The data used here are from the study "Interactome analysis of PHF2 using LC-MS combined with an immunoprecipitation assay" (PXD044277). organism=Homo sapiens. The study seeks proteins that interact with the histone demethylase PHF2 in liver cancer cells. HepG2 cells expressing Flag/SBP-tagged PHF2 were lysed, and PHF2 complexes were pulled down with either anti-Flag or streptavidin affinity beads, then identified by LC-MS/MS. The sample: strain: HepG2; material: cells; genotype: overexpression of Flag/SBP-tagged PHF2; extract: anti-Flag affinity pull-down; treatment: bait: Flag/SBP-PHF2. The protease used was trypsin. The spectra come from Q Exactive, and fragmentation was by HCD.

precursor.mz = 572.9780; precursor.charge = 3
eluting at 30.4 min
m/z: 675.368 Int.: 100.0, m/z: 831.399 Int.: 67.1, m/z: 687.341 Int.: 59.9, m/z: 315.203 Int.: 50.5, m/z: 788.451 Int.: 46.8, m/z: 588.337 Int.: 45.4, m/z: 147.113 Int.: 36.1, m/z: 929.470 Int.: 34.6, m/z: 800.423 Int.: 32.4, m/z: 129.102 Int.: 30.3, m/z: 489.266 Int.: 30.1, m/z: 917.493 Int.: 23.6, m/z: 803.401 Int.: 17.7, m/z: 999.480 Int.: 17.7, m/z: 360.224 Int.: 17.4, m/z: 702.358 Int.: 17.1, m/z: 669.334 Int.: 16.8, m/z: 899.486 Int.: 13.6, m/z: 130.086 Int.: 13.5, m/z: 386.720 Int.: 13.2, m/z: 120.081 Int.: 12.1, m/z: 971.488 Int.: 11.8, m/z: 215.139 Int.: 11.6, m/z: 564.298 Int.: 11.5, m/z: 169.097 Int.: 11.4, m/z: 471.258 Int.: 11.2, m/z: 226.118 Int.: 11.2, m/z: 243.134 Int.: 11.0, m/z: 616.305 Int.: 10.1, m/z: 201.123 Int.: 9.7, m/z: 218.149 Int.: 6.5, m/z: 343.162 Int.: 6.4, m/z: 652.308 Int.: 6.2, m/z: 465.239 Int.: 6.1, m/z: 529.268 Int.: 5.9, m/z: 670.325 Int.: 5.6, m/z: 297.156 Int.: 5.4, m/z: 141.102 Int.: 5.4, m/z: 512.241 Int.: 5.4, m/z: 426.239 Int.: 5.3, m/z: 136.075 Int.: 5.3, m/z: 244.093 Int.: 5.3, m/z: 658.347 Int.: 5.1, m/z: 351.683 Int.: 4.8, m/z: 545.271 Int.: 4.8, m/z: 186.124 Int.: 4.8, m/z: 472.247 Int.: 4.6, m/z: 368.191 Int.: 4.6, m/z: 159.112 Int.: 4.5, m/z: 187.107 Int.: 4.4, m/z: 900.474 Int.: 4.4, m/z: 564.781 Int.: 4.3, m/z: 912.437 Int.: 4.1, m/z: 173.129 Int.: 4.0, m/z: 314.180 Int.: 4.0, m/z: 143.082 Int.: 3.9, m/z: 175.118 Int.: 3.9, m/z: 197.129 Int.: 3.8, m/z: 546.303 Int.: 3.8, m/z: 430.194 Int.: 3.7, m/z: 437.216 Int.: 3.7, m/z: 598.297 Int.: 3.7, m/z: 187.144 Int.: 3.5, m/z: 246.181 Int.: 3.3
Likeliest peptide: AAGK[+57.0215]SGSALELSVENVK [possible, 40%] or [+57.0215]-AAGKSGSALELSVENVK [unlikely, 30%]
Localization is not certain.
Assignments, assuming the first: 129.10 is y1-H2O, 130.09 is y1-NH3, 143.08 is b2, 147.11 is y1, 159.11 is int. SV-CO, 169.10 is int. SV-H2O, 173.13 is int. LS-CO, 187.11 is int. SV, 201.12 is int. LS, 215.14 is int. LE-CO, 243.13 is int. LE, 244.09 is int. EN, 246.18 is y2, 314.18 is int. AGK[+57.0215], 343.16 is int. VEN, 360.22 is y3, 368.19 is b4-NH3, 430.19 is int. SVEN, 465.24 is b10^2, 471.26 is y4-H2O, 472.25 is b5, 489.27 is y4, 512.24 is b6-NH3, 529.27 is b6, 588.34 is y5, 598.30 is b7-H2O, 616.31 is b7, 658.35 is y6-NH3, 669.33 is b8-H2O, 675.37 is y6, 687.34 is b8, 788.45 is y7, 800.42 is b9, 899.49 is y8-H2O, 900.47 is y8-NH3, 912.44 is b10-NH3, 917.49 is y8, 929.47 is b10